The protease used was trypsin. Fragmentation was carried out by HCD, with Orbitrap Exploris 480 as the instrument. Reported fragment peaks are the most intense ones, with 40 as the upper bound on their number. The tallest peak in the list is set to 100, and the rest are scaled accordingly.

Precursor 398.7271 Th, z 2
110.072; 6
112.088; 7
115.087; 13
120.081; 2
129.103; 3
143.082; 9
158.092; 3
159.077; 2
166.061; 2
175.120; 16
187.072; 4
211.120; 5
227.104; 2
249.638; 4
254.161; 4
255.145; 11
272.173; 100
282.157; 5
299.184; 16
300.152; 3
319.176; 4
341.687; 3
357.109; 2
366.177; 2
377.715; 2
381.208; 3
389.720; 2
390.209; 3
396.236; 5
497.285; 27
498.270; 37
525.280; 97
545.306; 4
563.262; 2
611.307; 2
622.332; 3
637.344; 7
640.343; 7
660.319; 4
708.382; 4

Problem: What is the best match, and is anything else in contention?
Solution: {"AARPEPR": 0.95}

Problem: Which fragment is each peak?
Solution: 175.120 -> y1 +R | 272.173 -> y2 +P | 498.270 -> y4 +PE | 249.638 -> y4++ | 143.082 -> b2 +AA | 299.184 -> b3 +R | 396.236 -> b4 +P | 525.280 -> b5 +E | 622.332 -> b6 +P | 158.092 -> y1-NH3 | 254.161 -> y2-H2O | 255.145 -> y2-NH3 | 637.344 -> y5-NH3 | 319.176 -> y5-NH3++ | 708.382 -> y6-NH3 | 282.157 -> b3-NH3 | 115.087 -> a2 | 497.285 -> a5 | 389.720 -> precursor-H2O++ | 390.209 -> precursor-NH3++ | 227.104 -> int(PE) | 112.088 -> R-NH3 immonium

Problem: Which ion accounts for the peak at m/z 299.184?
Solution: The signal at m/z 299.184 is annotated b3: the first 3 residues (AAR), charge 1+.